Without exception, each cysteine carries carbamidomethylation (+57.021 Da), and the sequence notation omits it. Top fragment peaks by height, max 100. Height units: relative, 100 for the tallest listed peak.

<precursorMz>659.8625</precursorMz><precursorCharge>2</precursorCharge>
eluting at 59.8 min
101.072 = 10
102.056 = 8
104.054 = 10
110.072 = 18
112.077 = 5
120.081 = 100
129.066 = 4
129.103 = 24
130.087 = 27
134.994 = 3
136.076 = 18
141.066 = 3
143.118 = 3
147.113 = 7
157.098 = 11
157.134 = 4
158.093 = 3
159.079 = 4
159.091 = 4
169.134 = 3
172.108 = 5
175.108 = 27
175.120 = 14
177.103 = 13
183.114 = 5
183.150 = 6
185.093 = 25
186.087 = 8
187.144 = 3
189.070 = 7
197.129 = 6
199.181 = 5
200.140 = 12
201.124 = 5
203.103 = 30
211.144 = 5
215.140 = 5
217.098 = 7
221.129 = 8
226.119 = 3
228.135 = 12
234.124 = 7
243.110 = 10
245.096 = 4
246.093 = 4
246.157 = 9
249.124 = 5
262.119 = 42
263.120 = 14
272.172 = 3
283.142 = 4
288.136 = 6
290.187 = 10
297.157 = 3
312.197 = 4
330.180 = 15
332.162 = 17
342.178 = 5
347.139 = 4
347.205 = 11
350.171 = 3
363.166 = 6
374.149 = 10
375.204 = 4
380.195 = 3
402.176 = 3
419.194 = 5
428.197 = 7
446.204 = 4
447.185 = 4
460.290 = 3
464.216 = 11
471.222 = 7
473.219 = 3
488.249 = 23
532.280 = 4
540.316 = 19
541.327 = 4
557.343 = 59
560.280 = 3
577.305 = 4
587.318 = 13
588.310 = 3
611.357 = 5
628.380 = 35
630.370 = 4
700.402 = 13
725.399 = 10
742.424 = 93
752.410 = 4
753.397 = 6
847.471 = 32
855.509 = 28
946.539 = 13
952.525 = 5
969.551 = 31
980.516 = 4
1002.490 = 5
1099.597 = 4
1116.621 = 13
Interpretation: TTFNINAPITGR[Methyl] [55%]
Observed mass: 1317.710 Da
Peak labels:
m/z 120.081: immonium F
m/z 141.066: int(TG-H2O)
m/z 158.093: int(NA-CO)
m/z 159.079: int(TG)
m/z 172.108: y1-NH3
m/z 175.108: a2
m/z 183.150: int(PI-CO)
m/z 185.093: b2-H2O
m/z 186.087: int(NA)
m/z 187.144: int(IT-CO)
m/z 197.129: int(IT-H2O)
m/z 200.140: int(NI-CO)
m/z 203.103: b2
m/z 211.144: int(PI)
m/z 215.140: int(IT)
m/z 221.129: int(TF-CO)
m/z 228.135: int(NI)
m/z 234.124: int(FN-CO)
m/z 246.157: y2
m/z 249.124: int(TF)
m/z 262.119: int(FN)
m/z 283.142: int(NAP)
m/z 330.180: y3-NH3
m/z 332.162: b3-H2O
m/z 342.178: int(NIN)
m/z 347.205: y3
m/z 350.171: b3
m/z 363.166: int(TFN)
m/z 375.204: int(FNI)
m/z 446.204: b4-H2O
m/z 447.185: b4-NH3
m/z 460.290: y4
m/z 464.216: b4
m/z 540.316: y5-NH3
m/z 557.343: y5
m/z 577.305: b5
m/z 611.357: y6-NH3
m/z 628.380: y6
m/z 725.399: y7-NH3
m/z 742.424: y7
m/z 855.509: y8
m/z 952.525: y9-NH3
m/z 969.551: y9
m/z 1099.597: y10-NH3
m/z 1116.621: y10

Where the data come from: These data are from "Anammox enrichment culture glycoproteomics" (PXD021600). The study covers Candidatus Kuenenia stuttgartensis and Candidatus Brocadia sapporoensis. Conditions of this sample: material: enrichment culture biomass. Protease for the digest: trypsin. Fragmentation by HCD; spectra measured on Q Exactive.